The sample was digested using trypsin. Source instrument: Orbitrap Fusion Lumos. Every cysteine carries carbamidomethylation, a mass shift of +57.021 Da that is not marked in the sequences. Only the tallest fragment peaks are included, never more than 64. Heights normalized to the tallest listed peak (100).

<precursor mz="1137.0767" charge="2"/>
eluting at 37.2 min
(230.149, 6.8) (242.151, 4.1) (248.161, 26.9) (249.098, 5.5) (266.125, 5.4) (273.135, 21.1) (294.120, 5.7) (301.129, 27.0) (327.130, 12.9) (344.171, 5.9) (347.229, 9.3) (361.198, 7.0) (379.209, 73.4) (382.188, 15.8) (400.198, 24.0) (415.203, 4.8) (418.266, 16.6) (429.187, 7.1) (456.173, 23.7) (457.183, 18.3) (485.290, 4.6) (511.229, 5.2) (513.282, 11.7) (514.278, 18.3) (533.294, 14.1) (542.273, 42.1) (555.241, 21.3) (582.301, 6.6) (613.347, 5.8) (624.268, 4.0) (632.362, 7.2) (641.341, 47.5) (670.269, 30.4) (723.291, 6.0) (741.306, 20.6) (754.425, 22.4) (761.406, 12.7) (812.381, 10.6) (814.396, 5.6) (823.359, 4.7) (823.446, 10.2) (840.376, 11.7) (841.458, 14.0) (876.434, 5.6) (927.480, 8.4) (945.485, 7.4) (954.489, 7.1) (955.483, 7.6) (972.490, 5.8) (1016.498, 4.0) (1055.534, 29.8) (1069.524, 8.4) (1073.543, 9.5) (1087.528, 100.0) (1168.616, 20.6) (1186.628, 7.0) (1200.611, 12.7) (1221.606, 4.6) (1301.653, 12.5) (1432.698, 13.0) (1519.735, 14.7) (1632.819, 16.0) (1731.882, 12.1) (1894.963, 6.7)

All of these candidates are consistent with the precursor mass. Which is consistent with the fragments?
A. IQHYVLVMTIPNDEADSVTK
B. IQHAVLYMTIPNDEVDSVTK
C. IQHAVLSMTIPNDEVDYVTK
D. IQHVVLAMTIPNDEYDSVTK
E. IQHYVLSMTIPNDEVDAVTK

Answer: E
Matching b and y ions: 12 for A, 6 for B, 6 for C, 6 for D and 25 for E.

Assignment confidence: firm, 99%
Fragment assignments: y2 (248.16) | y3 (347.23) | y4 (418.27) | y5 (533.29) | y6 (632.36) | y7 (761.41) | y8 (876.43) | y10 (1087.53) | y11 (1200.61) | y12 (1301.65) | y13 (1432.70) | y14 (1519.74) | y15 (1632.82) | y16 (1731.88) | y17 (1894.96) | y18^2 (1016.50) | b2 (242.15) | b3 (379.21) | b4 (542.27) | b5 (641.34) | b6 (754.43) | b7 (841.46) | b8 (972.49) | b9 (1073.54) | b10 (1186.63) | y2-H2O (230.15) | y10-H2O (1069.52) | b3-H2O (361.20) | b7-H2O (823.45) | b8-H2O (954.49) | b9-H2O (1055.53) | b10-H2O (1168.62) | a4 (514.28) | a5 (613.35) | internal QH (266.13) | internal HY-CO (273.14) | internal HY (301.13) | internal PND (327.13) | internal HYV (400.20) | internal QHY (429.19) | internal PNDE (456.17) | internal HYVL (513.28) | internal PNDEV (555.24) | internal PNDEVD (670.27)